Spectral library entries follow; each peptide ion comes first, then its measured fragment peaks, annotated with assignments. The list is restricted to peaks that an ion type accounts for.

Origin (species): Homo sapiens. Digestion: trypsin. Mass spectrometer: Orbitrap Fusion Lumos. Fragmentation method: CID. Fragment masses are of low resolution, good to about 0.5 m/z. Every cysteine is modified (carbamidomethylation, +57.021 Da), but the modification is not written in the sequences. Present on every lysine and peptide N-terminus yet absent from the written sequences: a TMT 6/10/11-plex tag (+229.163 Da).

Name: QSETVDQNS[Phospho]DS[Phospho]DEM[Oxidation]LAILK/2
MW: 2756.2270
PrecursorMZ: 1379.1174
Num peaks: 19
489.28 100 y2
574.20 44 b3
602.37 61 y3
774.37 64 b5
786.44 61 y5
889.34 218 b6
1062.70 81 y7
1131.54 54 b8
1246.60 56 y9-H3PO4
1281.25 999 b9-NH3
1298.21 337 b9
1299.24 73 b9 13C
1315.44 67 b10-H3PO4
1344.50 95 y9
1345.48 52 y9 13C
1361.47 86 y10-H3PO4
1362.60 47 y10-H3PO4 13C
1413.51 80 b10
1528.71 47 y11-H3PO4
Estimated confidence: high, 99%